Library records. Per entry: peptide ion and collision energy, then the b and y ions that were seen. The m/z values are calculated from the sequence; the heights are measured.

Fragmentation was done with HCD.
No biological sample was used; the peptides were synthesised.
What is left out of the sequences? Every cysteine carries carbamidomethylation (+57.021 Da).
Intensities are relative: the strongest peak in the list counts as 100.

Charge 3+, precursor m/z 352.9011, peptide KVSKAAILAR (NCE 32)
175.119 48 y1
228.171 3 b2
236.666 1 y4^2
246.156 37 y2
257.671 1 b5^2
293.190 1 b6^2
315.203 6 b3
359.240 100 y3
371.750 6 y7^2
415.266 5 y8^2
443.298 11 b4
464.801 3 y9^2
472.324 45 y4
514.335 2 b5
543.361 50 y5
585.372 4 b6
614.398 61 y6
698.456 1 b7
742.493 7 y7
829.525 5 y8

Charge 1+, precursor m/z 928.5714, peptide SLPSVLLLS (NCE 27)
201.123 5 b2
219.134 8 y2
298.176 6 b3
332.218 2 y3
385.208 6 b4
445.302 8 y4
484.277 38 b5
597.361 100 b6
710.445 84 b7
728.455 62 y7
823.529 17 b8
841.539 1 y8

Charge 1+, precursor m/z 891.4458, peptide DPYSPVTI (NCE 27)
213.087 7 b2
233.150 23 y2
376.150 20 b3
429.271 100 y4
463.182 51 b4
516.303 25 y5
560.235 10 b5
659.304 26 b6
760.351 20 b7
776.419 2 y7

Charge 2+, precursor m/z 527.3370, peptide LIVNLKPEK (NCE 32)
147.113 9 y1
227.175 63 b2
276.155 2 y2
307.697 1 y5^2
326.244 5 b3
364.719 6 y6^2
373.208 44 y3
414.253 43 y7^2
440.287 8 b4
470.795 18 y8^2
501.303 15 y4
553.371 4 b5
614.387 13 y5
728.430 41 y6
778.519 1 b7
827.499 100 y7
907.561 2 b8
940.583 7 y8